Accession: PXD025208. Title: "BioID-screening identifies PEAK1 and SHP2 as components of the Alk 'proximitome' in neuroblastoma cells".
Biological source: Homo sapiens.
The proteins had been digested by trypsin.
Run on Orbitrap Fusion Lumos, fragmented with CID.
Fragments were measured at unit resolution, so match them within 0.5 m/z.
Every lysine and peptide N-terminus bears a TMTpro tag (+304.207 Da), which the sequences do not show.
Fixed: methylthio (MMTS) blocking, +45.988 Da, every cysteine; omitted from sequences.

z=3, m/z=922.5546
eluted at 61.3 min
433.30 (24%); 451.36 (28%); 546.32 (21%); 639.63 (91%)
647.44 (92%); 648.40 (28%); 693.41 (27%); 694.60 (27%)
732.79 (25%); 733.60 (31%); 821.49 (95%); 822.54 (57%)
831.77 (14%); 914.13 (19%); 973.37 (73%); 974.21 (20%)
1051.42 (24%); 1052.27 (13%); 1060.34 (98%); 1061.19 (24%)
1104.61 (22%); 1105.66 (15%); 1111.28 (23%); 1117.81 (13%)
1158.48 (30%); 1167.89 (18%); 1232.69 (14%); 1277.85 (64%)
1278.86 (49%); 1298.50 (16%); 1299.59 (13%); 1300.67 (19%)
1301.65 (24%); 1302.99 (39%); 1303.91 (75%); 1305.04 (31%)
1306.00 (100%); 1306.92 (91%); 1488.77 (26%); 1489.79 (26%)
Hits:
1) QIFQPSVQQQPTKPVK	99%
Elemental formula: C108[13C]21H212N26[15N]6O33
Precursor error: -0.1 ppm
Cleavages seen: 9 of 15
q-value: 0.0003
Source protein: Zinc finger MYM-type protein 2 (ZMYM2, Q9UBW7)
Protein's organism: Homo sapiens
Precursor neutral mass: 2764.642 Da
Residues the ladder does not order: P5-V7, P11-K13, P14-V15
Fragment matches: 1060.34 b13++, 821.49 b4, 647.44 y3, 639.63 y6++, 973.37 y12++, 1277.85 y6, 822.54 b4 13C, 1278.86 y6 13C, 1158.48 b15++, 451.36 y1, 648.40 y3 13C, 693.41 b3, 1488.77 b10, 1489.79 b10 13C, 433.30 b1, 1104.61 b7, 546.32 b2, 1105.66 b7 13C, 831.77 y9++, 1232.69 b8